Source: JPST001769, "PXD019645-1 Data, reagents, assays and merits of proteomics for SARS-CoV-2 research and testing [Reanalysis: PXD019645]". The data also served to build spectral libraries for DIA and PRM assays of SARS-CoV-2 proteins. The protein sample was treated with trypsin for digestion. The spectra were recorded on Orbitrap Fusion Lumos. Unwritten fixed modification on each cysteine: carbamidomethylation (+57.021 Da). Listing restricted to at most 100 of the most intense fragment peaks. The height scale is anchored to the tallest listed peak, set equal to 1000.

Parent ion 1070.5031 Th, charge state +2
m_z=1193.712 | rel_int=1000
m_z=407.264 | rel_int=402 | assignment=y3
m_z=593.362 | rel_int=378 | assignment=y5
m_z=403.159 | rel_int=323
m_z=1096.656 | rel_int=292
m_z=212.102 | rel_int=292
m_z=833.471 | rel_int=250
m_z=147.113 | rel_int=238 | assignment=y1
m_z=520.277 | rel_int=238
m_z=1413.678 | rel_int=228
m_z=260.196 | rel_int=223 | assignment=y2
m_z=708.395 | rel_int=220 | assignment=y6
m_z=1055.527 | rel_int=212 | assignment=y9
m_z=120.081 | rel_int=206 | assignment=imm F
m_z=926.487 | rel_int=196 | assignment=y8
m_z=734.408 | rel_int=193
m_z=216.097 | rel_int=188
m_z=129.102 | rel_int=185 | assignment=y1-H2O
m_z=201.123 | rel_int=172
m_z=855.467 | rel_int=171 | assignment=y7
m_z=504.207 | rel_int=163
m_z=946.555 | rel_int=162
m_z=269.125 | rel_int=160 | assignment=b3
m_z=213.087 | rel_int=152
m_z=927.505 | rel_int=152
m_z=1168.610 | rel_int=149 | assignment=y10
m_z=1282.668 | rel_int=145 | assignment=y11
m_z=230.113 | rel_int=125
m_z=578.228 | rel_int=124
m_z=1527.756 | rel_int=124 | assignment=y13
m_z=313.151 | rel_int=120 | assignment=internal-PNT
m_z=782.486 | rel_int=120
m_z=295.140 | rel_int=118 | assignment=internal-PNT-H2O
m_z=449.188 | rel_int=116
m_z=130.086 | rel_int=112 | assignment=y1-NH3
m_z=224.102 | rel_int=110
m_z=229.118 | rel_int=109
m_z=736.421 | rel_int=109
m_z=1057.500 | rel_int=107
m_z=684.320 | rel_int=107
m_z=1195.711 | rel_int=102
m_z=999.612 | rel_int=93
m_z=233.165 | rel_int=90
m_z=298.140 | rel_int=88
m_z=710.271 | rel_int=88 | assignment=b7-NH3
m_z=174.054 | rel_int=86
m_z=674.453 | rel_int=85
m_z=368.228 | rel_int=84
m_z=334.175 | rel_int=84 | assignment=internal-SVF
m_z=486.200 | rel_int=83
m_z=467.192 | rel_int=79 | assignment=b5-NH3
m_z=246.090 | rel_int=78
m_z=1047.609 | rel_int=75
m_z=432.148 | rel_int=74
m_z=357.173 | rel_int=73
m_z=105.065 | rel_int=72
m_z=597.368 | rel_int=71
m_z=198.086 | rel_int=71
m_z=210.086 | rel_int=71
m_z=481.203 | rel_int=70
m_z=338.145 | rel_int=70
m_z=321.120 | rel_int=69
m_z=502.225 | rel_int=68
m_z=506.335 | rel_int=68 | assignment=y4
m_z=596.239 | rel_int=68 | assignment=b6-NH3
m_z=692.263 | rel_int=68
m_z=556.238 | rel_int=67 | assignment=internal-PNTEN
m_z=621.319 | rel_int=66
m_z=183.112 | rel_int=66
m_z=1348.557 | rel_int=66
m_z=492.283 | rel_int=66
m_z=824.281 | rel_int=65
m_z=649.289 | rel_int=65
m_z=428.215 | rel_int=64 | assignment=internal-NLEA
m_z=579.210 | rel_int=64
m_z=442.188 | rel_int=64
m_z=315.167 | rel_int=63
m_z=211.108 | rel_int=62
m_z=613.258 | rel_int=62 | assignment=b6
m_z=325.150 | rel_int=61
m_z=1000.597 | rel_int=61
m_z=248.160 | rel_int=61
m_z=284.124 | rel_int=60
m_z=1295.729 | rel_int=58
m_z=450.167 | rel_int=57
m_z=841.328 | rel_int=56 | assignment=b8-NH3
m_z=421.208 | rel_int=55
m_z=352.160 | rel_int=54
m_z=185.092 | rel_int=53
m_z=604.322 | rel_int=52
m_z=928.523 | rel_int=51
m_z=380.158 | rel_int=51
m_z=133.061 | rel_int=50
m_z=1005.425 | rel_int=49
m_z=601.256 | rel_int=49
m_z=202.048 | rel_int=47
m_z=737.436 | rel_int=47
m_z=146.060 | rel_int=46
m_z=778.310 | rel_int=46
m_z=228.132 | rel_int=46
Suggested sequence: NGPNTENMNLEAFDSVFIK (confidence 98%)
Chemical formula: C93H142N24O32S
Calculated mass: 2138.9943 Da
Mass error: -1.2 ppm
Bond coverage: 13 of 18
Measured neutral mass: 2138.992 Da
Order not shown by the fragments: N1-P3, N4-E6, N7-M8